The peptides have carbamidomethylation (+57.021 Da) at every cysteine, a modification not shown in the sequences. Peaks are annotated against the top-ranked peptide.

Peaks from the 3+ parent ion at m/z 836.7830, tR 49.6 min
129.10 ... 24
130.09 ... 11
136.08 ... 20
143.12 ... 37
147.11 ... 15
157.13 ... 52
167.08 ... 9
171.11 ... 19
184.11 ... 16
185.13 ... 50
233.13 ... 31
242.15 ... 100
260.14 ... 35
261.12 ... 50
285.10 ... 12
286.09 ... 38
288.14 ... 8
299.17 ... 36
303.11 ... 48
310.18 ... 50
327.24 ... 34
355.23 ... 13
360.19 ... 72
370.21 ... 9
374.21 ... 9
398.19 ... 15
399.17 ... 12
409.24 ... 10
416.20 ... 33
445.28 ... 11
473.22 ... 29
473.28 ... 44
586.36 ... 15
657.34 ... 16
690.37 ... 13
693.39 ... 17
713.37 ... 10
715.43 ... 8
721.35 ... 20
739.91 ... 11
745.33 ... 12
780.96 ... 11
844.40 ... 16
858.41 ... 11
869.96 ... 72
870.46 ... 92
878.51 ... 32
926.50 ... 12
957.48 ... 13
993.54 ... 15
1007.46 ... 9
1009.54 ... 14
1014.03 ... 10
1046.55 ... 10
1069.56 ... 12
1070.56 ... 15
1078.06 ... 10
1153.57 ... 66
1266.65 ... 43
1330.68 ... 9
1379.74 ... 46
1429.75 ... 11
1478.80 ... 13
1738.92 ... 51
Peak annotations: no ion series assigned
Assignment: unidentified

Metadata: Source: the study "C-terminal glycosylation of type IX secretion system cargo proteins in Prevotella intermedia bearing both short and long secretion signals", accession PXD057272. In terms of species, the sample is from Prevotella intermedia ATCC 25611 = DSM 20706. The proteins underwent trypsin digestion. Instrument | Orbitrap Fusion Lumos.